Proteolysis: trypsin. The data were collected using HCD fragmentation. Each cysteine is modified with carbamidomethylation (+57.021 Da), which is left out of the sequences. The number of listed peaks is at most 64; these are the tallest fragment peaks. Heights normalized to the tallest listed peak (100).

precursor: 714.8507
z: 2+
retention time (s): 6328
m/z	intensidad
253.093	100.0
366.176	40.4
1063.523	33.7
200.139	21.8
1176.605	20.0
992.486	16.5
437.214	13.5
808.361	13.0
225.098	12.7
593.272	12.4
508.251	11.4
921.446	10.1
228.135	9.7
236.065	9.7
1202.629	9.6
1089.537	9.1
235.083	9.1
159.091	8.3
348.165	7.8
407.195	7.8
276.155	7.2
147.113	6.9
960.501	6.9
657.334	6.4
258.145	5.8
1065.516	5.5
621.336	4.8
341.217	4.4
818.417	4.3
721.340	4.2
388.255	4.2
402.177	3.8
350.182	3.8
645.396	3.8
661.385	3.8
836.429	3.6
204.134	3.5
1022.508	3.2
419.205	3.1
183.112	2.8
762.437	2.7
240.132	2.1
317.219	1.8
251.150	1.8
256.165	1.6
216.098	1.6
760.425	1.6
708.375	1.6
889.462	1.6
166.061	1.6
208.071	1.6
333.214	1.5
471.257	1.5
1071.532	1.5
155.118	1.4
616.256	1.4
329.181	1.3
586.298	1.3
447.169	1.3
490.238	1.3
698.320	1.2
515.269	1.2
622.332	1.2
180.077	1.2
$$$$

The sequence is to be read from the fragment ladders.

Precursor m/z 714.8507 at 2+ works out to 1427.687 Da neutral mass.

The y-ion series, read from the C-terminus, with a start of 19.018 (water plus a proton):
y1 147.113: +128.095 = K
y2 276.155: +129.042 = E
y3 407.195: +131.040 = M
y4 593.272: +186.077 = W
y5 721.340: +128.068 = Q
y6 808.361: +87.021 = S
y7 921.446: +113.085 = L/I
y8 992.486: +71.040 = A
y9 1063.523: +71.037 = A
y10 1176.605: +113.082 = L/I
From the last y ion to the whole peptide (MH+): 252.09 = a gap consistent with D + H

b ions: N-terminus first, starting mass one proton (1.007):
b2 253.093: +252.086 = a gap consistent with D + H
b3 366.176: +113.083 = L/I
b4 437.214: +71.038 = A
b5 508.251: +71.037 = A
b6 621.336: +113.085 = L/I
b8 836.429: +215.093 = a gap consistent with N + T, or Q + S
b9 1022.508: +186.079 = W
MH+ - H2O - last b ion: 388.18 = a gap, not read here

These steps get as far as (252.086 Da)LAALSQWMEK, leaving the gaps open. Each L may be isoleucine.

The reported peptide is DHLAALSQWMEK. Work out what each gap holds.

DH accounts for the 252.086 gap (calc. 252.086).
The whole peptide comes to 1427.687 Da, against 1427.687 measured.

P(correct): 99%
Matched peaks: {"147.113": "y1", "276.155": "y2", "407.195": "y3", "593.272": "y4", "721.340": "y5", "808.361": "y6", "921.446": "y7", "992.486": "y8", "1063.523": "y9", "1176.605": "y10", "657.334": "y11^2+", "253.093": "b2", "366.176": "b3", "437.214": "b4", "508.251": "b5", "621.336": "b6", "836.429": "b8", "1022.508": "b9", "258.145": "y2-H2O", "235.083": "b2-H2O", "348.165": "b3-H2O", "419.205": "b4-H2O", "490.238": "b5-H2O", "818.417": "b8-H2O", "225.098": "a2", "216.098": "int(SQ)", "251.150": "int(HL)", "256.165": "int(LAA)", "329.181": "int(LSQ)", "402.177": "int(SQW)", "447.169": "int(WME)", "159.091": "immonium W"}